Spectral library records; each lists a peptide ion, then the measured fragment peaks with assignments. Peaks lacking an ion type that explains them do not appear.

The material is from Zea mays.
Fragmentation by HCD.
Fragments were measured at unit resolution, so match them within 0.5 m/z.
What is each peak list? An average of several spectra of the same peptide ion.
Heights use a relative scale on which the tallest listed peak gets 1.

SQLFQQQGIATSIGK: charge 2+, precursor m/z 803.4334
-----
204.15: 0.334 = y(2)
216.12: 1.000 = b(2)
329.22: 0.501 = b(3)
404.31: 0.270 = y(4)
405.37: 0.058 = y(4) M+1
448.33: 0.055 = a(4)
505.39: 0.218 = y(5)
506.32: 0.046 = y(5) M+1
557.01: 0.125 = y(11)-H2O^2
558.33: 0.060 = y(6)-H2O
576.42: 0.399 = y(6)
577.41: 0.093 = y(6) M+1
746.54: 0.373 = y(8)
856.62: 0.075 = y(9)-H2O
857.59: 0.172 = y(9)-NH3
874.61: 0.195 = y(9)
875.58: 0.082 = y(9) M+1
985.64: 0.228 = y(10)-NH3
986.58: 0.075 = y(10)-NH3 M+1
1002.66: 0.222 = y(10)
1003.64: 0.100 = y(10) M+1
1030.64: 0.031 = b(9)
1112.64: 0.053 = y(11)-H2O
1113.68: 0.208 = y(11)-NH3
1114.69: 0.079 = y(11)-NH3 M+1
1130.68: 0.218 = y(11)
1260.71: 0.044 = y(12)-NH3
1277.75: 0.272 = y(12)
1278.76: 0.156 = y(12) M+1
1390.87: 0.096 = y(13)
1391.90: 0.062 = y(13) M+1
-----
Posterior probability: 99%

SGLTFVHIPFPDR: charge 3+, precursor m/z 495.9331
-----
145.17: 0.058 = b(2)
175.18: 0.231 = y(1)
230.15: 0.021 = a(3)
258.17: 0.035 = b(3)
341.25: 0.021 = b(4)-H2O
370.25: 0.096 = y(3)-NH3
387.26: 0.151 = y(3)
388.26: 0.026 = y(3) M+1
441.45: 0.053 = y(7)^2
488.37: 0.024 = b(5)-H2O
534.34: 0.045 = y(4)
535.39: 0.017 = y(4) M+1
631.42: 1.000 = y(5)
632.42: 0.325 = y(5) M+1
700.19: 0.023 = y(12)^2
724.45: 0.031 = b(7)-H2O
742.48: 0.026 = b(7)
744.48: 0.175 = y(6)
745.49: 0.072 = y(6) M+1
881.55: 0.172 = y(7)
882.53: 0.081 = y(7) M+1
980.58: 0.043 = y(8)
981.59: 0.028 = y(8) M+1
-----
Posterior probability: 99%

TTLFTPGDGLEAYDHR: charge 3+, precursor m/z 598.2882
-----
135.99: 0.042 = immonium Y
175.12: 0.321 = y(1) or a(2)
185.13: 0.244 = b(2)-H2O
203.17: 0.172 = b(2)
294.21: 0.053 = y(2)-H2O
298.23: 0.204 = b(3)-H2O
312.22: 0.868 = y(2)
316.25: 0.039 = b(3)
427.30: 0.081 = y(3)
480.69: 0.035 = y(8)^2
590.38: 0.127 = y(4)
606.52: 0.124 = y(11)-H2O^2
615.49: 1.000 = y(11)^2
656.96: 0.102 = y(12)-H2O^2
661.39: 0.270 = y(5) or b(6)
665.99: 0.272 = y(12)^2
730.53: 0.061 = y(13)-H2O^2
772.45: 0.045 = y(6)-H2O
790.43: 0.317 = y(6)
791.41: 0.078 = y(6) M+1
903.52: 0.061 = y(7)
960.54: 0.198 = y(8)
961.55: 0.064 = y(8) M+1
1075.57: 0.079 = y(9)
1132.54: 0.159 = y(10) or b(11)
1229.63: 0.267 = y(11)
1230.66: 0.097 = y(11) M+1
-----
Posterior probability: 99%